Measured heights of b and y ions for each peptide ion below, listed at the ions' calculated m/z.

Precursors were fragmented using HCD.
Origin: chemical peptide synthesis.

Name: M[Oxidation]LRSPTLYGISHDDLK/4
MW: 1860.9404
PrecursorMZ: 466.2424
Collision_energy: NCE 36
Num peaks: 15
147.113 999 y1
260.197 909 y2
351.684 57 b6(2+)
357.674 87 y6(2+)
375.224 71 y3
442.727 156 y8(2+)
490.251 219 y4
504.260 271 b4
524.259 177 y9(2+)
627.310 217 y5
702.360 364 b6
714.342 574 y6
815.444 84 b7
884.447 305 y8
1047.510 150 y9

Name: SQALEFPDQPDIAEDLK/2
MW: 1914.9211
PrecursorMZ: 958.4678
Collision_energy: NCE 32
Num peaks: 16
147.113 62 y1
216.098 726 b2
260.197 103 y2
287.135 999 b3
375.224 79 y3
400.219 140 b4
504.266 74 y4
529.262 113 b5
575.304 260 y5
688.388 222 y6
900.467 513 y8
1028.526 110 y9
1143.553 104 y10
1240.606 825 y11
1387.674 314 y12
1516.717 108 y13

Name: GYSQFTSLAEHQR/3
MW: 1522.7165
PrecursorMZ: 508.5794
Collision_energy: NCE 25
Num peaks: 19
175.119 12 y1
220.622 12 y3(2+)
221.092 147 b2
303.178 21 y2
308.124 36 b3
320.662 25 y5(2+)
377.204 11 y6(2+)
420.720 54 y7(2+)
440.236 41 y3
471.244 136 y8(2+)
544.778 487 y9(2+)
569.279 55 y4
608.807 96 y10(2+)
640.316 103 y5
652.323 999 y11(2+)
753.400 26 y6
840.432 61 y7
941.480 61 y8
1088.548 58 y9

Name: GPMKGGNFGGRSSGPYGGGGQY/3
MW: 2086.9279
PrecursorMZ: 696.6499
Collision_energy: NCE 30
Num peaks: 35
104.051 91 immonium M
155.081 283 b2
182.081 999 y1
286.122 151 b3
310.140 177 y2
367.161 60 y3
395.189 11 b8(2+)
414.217 118 b4
423.700 17 b9(2+)
424.183 26 y4
471.238 60 b5
481.204 53 y5
528.260 38 b6
530.261 81 b11(2+)
538.226 123 y6
573.777 58 b12(2+)
593.268 142 y12(2+)
617.293 146 b13(2+)
642.303 91 b7
645.804 749 b14(2+)
694.330 125 b15(2+)
701.289 17 y7
775.862 881 b16(2+)
789.371 56 b8
798.342 37 y8
804.373 498 b17(2+)
832.884 491 b18(2+)
846.393 26 b9
855.363 28 y9
861.394 536 b19(2+)
889.905 490 b20(2+)
903.414 13 b10
953.934 552 b21(2+)
1233.579 14 b13
1290.601 20 b14